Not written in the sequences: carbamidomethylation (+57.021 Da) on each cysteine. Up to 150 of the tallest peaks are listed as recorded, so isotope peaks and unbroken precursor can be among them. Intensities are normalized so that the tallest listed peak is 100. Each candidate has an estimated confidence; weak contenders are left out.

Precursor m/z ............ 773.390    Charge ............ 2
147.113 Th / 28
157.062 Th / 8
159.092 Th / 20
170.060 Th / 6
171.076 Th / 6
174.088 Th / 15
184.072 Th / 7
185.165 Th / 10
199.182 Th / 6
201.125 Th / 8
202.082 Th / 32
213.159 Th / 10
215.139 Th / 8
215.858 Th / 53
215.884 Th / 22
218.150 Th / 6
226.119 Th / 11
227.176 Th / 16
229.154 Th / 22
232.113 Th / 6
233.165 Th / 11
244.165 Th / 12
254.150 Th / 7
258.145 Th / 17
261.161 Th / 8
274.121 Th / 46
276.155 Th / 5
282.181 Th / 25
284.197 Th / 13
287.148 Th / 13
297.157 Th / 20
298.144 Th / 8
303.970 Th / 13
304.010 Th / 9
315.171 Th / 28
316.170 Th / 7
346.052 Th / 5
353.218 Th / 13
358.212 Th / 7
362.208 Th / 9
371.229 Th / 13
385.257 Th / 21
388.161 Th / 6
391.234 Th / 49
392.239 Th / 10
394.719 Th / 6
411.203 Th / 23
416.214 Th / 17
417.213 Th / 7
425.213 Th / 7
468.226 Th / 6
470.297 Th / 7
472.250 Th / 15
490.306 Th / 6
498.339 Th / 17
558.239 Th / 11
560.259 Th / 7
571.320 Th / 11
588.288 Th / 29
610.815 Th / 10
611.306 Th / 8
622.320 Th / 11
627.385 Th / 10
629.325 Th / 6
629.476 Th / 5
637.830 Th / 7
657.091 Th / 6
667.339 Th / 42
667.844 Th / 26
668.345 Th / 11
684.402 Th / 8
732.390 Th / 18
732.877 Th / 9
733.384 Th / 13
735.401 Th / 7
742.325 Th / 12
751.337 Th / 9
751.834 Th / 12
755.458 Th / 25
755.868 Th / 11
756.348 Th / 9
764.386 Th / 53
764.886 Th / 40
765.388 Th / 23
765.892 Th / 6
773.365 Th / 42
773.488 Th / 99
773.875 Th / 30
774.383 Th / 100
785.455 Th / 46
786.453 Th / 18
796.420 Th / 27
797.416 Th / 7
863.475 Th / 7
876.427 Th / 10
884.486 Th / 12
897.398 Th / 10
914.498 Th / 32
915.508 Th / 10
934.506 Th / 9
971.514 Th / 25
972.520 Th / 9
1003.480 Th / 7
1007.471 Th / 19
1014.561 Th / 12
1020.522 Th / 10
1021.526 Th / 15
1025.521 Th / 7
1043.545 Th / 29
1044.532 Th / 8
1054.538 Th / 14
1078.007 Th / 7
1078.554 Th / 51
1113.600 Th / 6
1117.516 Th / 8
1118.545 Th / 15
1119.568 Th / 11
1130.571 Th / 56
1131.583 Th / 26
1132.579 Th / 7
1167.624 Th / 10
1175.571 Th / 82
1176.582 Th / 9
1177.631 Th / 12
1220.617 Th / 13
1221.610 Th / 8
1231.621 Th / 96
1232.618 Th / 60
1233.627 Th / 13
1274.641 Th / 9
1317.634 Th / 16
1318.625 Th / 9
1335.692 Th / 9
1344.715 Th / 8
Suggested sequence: NSLTSEEGTELRPL
Confidence: 99%
Modified residues: none; Chemical formula: C64H108N18O26; Calculated mass: 1544.7682 Da; Backbone bonds with an ion: 10 of 13; Protein match: Choline transporter-like protein 3 (SLC44A3, A5PK40); Position in protein: 636-649
What each peak is: 174.09 (a2) | 184.07 (b2-H2O) | 202.08 (b2) | 229.15 (y2) | 297.16 (b3-H2O) | 298.14 (b3-NH3) | 315.17 (b3) | 385.26 (y3) | 416.21 (b4) | 498.34 (y4) | 627.39 (y5) | 764.39 (parent-H2O++) | 764.89 (parent-H2O++ iso1) | 765.39 (parent-H2O++ iso2) | 765.89 (parent-H2O++ iso3) | 785.46 (y7) | 786.45 (y7 iso1) | 914.50 (y8) | 915.51 (y8 iso1) | 1025.52 (y9-H2O) | 1043.55 (y9) | 1130.57 (y10) | 1131.58 (y10 iso1) | 1132.58 (y10 iso2) | 1231.62 (y11) | 1232.62 (y11 iso1) | 1233.63 (y11 iso2) | 1317.63 (b12) | 1344.72 (y12)

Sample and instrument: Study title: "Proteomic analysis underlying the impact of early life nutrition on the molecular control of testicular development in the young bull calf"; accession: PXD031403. The biological source of the sample is Bos taurus. Experimental condition: material: testes parenchyma. Cleaved with trypsin. MS2 spectra: HCD, acquired on Q Exactive.